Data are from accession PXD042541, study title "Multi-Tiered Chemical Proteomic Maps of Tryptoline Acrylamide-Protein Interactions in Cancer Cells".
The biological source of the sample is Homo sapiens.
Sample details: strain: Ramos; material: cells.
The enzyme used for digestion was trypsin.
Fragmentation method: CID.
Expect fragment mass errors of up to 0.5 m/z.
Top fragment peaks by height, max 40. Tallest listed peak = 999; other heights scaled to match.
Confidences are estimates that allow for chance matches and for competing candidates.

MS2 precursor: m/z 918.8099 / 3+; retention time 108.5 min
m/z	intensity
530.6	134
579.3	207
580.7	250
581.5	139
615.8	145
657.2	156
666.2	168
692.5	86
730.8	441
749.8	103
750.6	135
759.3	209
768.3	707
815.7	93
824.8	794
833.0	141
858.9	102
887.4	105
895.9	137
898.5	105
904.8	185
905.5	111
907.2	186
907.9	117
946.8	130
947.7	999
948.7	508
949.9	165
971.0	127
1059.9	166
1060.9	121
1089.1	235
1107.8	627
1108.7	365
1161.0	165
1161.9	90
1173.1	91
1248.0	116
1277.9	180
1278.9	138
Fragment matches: 579.3 = y5; 692.5 = y6 +L; 947.7 = y9 +PSA; 1107.8 = y10 +C[Carbamidomethyl]; 1277.9 = y12 +GL; 946.8 = b6; 1059.9 = b7 +L; 1161.0 = b8 +T; 1248.0 = b9 +S; 768.3 = b12^2+ +TEG; 824.8 = b13^2+ +L; 904.8 = b14^2+ +C[Carbamidomethyl]; 1089.1 = b18^2+; 730.8 = b11-H2O^2+; 759.3 = b12-H2O^2+; 895.9 = b14-H2O^2+; 815.7 = b5-H2O or b13-H2O^2+; 948.7 = y9 iso1; 1060.9 = b7 iso1; 1108.7 = y10 iso1; 1161.9 = b8 iso1; 1278.9 = y12 iso1
Interpretation: [TMTpro]-AIQESLLTSTEGLC[Carbamidomethyl]PSALSETSR (prob. 90%)
Molecular formula: C109[13C]7H197N29[15N]2O43S
Calculated monoisotopic mass: 2753.4078 Da
Taxon: Homo sapiens
Residues whose order the peaks leave open: A1-L6, T10-E11, P15-A17, S19-R23